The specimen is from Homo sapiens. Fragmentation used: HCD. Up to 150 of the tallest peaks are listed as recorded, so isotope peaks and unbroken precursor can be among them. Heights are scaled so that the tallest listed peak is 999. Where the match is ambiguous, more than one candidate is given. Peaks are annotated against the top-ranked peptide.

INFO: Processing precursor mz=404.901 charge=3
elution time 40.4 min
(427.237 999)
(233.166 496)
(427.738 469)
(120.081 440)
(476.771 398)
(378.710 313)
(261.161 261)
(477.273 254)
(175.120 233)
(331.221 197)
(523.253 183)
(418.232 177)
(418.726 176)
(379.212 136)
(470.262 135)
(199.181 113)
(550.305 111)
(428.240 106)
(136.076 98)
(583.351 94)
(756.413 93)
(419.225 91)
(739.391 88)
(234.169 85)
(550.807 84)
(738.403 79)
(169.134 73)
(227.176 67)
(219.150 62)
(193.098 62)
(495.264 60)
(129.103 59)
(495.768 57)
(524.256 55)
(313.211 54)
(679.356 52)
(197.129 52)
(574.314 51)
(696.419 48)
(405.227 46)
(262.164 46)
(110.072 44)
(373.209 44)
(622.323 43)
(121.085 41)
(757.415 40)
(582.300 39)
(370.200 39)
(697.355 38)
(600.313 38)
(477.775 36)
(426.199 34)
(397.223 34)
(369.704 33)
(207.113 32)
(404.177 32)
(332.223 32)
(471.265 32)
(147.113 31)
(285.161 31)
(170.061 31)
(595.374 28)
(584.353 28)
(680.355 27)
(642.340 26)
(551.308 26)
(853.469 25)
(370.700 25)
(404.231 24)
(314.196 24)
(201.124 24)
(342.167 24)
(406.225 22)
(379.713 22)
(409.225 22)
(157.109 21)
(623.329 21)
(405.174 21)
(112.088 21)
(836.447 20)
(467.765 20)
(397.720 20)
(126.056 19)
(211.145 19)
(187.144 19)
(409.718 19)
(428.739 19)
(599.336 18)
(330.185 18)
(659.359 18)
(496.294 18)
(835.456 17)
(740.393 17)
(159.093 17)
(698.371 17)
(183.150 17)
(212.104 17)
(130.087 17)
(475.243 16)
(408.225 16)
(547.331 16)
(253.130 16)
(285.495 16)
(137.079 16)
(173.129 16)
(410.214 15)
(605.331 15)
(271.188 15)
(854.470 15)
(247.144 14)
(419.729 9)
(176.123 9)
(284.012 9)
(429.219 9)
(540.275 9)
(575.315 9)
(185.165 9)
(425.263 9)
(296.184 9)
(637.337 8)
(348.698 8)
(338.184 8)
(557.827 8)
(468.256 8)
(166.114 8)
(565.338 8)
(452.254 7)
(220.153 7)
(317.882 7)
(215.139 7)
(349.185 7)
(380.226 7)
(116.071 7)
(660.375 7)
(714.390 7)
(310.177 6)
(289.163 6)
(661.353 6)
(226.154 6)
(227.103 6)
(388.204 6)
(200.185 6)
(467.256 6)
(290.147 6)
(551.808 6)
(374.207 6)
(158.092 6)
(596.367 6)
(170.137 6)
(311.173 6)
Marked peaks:
* 175.120 = y1
* 331.221 = y2
* 166.114 = y2++
* 659.359 = y5
* 330.185 = y5++
* 756.413 = y6
* 378.710 = y6++
* 853.469 = y7
* 427.237 = y7++
* 285.161 = y7+++
* 476.771 = y8++
* 550.305 = y9++
* 261.161 = b2
* 157.109 = y1-H2O
* 158.092 = y1-NH3
* 313.211 = y2-H2O
* 314.196 = y2-NH3
* 428.240 = y3-H2O
* 429.219 = y3-NH3
* 642.340 = y5-NH3
* 738.403 = y6-H2O
* 739.391 = y6-NH3
* 369.704 = y6-H2O++
* 370.200 = y6-NH3++
* 835.456 = y7-H2O
* 836.447 = y7-NH3
* 418.232 = y7-H2O++
* 418.726 = y7-NH3++
* 467.765 = y8-H2O++
* 468.256 = y8-NH3++
* 233.166 = a2
* 169.134 = VP-CO internal
* 197.129 = VP internal
* 212.104 = PN internal
* 219.150 = FV-CO internal
* 247.144 = FV internal
* 311.173 = PNV internal
* 408.225 = VPPN internal
* 426.199 = PNVD internal
* 523.253 = PPNVD internal
* 582.300 = PNVDR internal
* 679.356 = PPNVDR internal
* 112.088 = Imm-R-NH3
* 120.081 = Imm-F
* 121.085 = Imm-F isotope
* 170.137 = VP-CO internal isotope
* 176.123 = y1 isotope
* 220.153 = FV-CO internal isotope
* 234.169 = a2 isotope
* 262.164 = b2 isotope
* 285.495 = y7+++ isotope
* 332.223 = y2 isotope
* 370.700 = y6-NH3++ isotope
* 379.212 = y6++ isotope
* 379.713 = y6++ 2nd isotope
* 419.225 = y7-NH3++ isotope
* 419.729 = y7-NH3++ 2nd isotope
* 427.738 = y7++ isotope
* 477.273 = y8++ isotope
* 477.775 = y8++ 2nd isotope
* 524.256 = PPNVD internal isotope
* 550.807 = y9++ isotope
* 551.308 = y9++ 2nd isotope
* 551.808 = y9++ 3rd isotope
* 680.355 = PPNVDR internal isotope
* 740.393 = y6-NH3 isotope
* 757.415 = y6 isotope
* 854.470 = y7 isotope
Ranked matches:
1. LFVPPNVDRR	0.99
PTMs: none; Molecular formula: C55H89N17O14; Intensity explained: 76%; Backbone bonds with an ion: 7 of 9; From protein: Leucine-rich repeat and fibronectin type-III domain-containing protein 4 (LRFN4, Q6PJG9); Position in protein: 40-49; Neutral mass: 1211.681 Da; Order not fixed by the main ion series: N6-D8